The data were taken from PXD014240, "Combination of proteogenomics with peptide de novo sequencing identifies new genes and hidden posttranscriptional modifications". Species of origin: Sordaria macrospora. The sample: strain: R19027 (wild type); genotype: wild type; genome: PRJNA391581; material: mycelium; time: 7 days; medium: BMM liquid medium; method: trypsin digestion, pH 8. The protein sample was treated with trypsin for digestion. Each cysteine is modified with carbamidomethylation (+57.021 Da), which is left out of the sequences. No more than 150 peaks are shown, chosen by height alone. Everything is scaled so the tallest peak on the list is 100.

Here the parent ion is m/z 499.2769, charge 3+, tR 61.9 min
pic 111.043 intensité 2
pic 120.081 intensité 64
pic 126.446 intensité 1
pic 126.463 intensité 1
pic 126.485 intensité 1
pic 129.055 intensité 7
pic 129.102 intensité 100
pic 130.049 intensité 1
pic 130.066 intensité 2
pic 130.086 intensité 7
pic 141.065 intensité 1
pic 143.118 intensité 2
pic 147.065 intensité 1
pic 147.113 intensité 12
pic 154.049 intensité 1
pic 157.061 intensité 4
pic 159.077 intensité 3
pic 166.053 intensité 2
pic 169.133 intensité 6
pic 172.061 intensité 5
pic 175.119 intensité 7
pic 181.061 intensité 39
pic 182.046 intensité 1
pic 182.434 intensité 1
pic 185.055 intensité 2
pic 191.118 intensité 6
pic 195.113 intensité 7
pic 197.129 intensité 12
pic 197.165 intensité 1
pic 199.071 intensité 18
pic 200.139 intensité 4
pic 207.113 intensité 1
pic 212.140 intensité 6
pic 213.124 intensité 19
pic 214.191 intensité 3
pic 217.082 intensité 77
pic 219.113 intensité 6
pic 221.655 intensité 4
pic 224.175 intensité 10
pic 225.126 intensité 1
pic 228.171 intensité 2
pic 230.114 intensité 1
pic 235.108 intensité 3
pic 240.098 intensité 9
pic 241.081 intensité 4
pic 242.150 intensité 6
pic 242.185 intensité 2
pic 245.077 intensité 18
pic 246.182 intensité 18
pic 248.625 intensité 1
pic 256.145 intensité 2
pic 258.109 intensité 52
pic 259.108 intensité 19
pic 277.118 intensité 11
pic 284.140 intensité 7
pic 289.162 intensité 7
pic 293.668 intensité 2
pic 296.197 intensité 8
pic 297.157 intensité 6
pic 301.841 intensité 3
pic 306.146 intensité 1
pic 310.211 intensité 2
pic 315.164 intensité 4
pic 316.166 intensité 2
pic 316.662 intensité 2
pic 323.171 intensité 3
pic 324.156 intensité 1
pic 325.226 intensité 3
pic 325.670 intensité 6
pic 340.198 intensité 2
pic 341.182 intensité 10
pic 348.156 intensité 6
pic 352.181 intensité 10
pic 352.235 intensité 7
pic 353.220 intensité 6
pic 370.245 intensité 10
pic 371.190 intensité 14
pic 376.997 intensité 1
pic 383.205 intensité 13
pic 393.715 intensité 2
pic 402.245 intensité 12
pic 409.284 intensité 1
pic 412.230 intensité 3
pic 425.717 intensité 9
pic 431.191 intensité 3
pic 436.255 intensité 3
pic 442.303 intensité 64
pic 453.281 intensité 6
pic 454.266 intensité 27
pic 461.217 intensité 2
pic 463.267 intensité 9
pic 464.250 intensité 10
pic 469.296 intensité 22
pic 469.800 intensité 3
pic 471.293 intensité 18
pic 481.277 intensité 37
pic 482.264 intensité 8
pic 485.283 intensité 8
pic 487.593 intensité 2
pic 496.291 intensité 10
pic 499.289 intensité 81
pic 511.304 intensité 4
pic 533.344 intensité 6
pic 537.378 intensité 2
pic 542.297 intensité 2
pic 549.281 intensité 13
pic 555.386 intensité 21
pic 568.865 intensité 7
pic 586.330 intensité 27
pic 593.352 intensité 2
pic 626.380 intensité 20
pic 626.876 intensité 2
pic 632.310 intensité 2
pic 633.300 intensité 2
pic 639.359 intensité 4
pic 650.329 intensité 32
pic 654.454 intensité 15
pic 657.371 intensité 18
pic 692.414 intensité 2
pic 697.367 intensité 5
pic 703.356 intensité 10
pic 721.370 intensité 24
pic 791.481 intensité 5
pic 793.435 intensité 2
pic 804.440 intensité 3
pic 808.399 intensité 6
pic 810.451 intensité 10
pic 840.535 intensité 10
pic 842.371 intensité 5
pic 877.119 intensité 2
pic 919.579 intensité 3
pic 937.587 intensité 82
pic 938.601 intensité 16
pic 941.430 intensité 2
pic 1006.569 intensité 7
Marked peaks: 147.113 -> y1 +K, 246.182 -> y2 +V, 442.303 -> y4 +PV, 221.655 -> y4^2+, 555.386 -> y5 +L, 654.454 -> y6 +V, 840.535 -> y7 +W, 937.587 -> y8 +P, 469.296 -> y8^2+, 533.344 -> y9^2+ +K, 568.865 -> y10^2+ +A, 626.380 -> y11^2+ +N(+0.98), 245.077 -> b2 +DE, 842.371 -> b7, 941.430 -> b8 +V, 129.102 -> y1-18, 130.086 -> y1-17, 228.171 -> y2-18, 217.082 -> a2, 296.197 -> int(PVV), 310.211 -> int(VLP), 315.164 -> int(N(+0.98)AK), 383.205 -> int(PWV), 409.284 -> int(VLPV), 496.291 -> int(PWVL), 511.304 -> int(KPWV), 692.414 -> int(PWVLPV), 316.166 -> int(N(+0.98)AK) 13C, 469.800 -> y8^2+ 13C, 626.876 -> y11^2+ 13C
Interpretation: DEN(+0.98)AKPWVLPVVK, 0.99
Theoretical neutral mass: 1494.8082 Da
Precursor mass error: +0.4 ppm
Bonds covered: 10 of 12
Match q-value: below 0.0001
Organism: Sordaria macrospora
Neutral mass: 1494.809 Da
Stretches of unproven order: D1-E2, P10-V11